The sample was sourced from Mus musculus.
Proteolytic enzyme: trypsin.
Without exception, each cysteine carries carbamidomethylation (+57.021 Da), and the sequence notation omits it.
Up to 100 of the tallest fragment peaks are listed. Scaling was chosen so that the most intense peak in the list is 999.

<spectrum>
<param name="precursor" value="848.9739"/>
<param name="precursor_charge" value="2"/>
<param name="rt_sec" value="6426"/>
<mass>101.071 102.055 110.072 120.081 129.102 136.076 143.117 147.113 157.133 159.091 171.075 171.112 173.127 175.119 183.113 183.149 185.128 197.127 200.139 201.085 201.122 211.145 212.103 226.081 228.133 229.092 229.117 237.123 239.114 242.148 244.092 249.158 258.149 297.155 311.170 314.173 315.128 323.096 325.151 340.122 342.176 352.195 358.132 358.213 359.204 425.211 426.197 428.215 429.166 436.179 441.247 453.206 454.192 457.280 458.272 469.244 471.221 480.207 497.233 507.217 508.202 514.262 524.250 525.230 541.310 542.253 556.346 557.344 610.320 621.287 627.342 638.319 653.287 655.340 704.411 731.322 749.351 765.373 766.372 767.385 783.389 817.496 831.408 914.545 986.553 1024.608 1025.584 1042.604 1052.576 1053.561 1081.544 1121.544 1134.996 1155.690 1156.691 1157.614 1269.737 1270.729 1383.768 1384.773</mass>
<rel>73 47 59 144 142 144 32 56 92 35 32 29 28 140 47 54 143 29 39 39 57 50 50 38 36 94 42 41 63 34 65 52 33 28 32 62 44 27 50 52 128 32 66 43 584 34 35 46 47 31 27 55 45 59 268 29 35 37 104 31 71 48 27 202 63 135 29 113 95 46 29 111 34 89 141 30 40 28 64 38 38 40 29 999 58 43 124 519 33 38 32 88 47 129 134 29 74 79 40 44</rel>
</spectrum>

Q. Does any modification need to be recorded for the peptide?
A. None.

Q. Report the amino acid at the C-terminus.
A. Arginine [R].

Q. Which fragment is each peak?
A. 175.119 y1 +R | 359.204 y3 +PS | 458.272 y4 +V | 557.344 y5 +V | 704.411 y6 +F | 817.496 y7 +I | 914.545 y8 +P | 1042.604 y9 +Q | 1155.690 y10 +I | 1269.737 y11 +N | 1383.768 y12 +N | 185.128 b2 +LA | 314.173 b3 +E | 428.215 b4 +N | 542.253 b5 +N | 655.340 b6 +I | 783.389 b7 +Q | 342.176 y3-NH3 | 441.247 y4-NH3 | 1024.608 y9-H2O | 1025.584 y9-NH3 | 524.250 b5-H2O | 525.230 b5-NH3 | 638.319 b6-NH3 | 766.372 b7-NH3 | 157.133 a2 | 514.262 a5 | 627.342 a6 | 183.149 internal-PI-CO | 197.127 internal-VP | 200.139 internal-NI-CO | 201.085 internal-AE | 211.145 internal-PI | 226.081 internal-EN-H2O | 228.133 internal-NI | 229.092 internal-NN | 242.148 internal-IQ | 244.092 internal-EN | 315.128 internal-AEN | 358.213 internal-PIF | 457.280 internal-PIFV | 471.221 internal-ENNI | 556.346 internal-PIFVV | 101.071 immonium Q | 102.055 immonium E | 120.081 immonium F | 1156.691 y10 13C | 1384.773 y12 13C

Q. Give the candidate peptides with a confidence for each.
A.
1) LAENNIQPIFVVPSR (confidence 99%)

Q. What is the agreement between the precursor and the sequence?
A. The calculated value is m/z 848.9727, and the resulting error is +1.4 ppm.

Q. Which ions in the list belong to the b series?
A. b2, b3, b4, b5, b6 and b7.

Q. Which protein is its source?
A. Integrin beta-2-like protein (Itgb2l, Q3UV74), residues 283 to 297.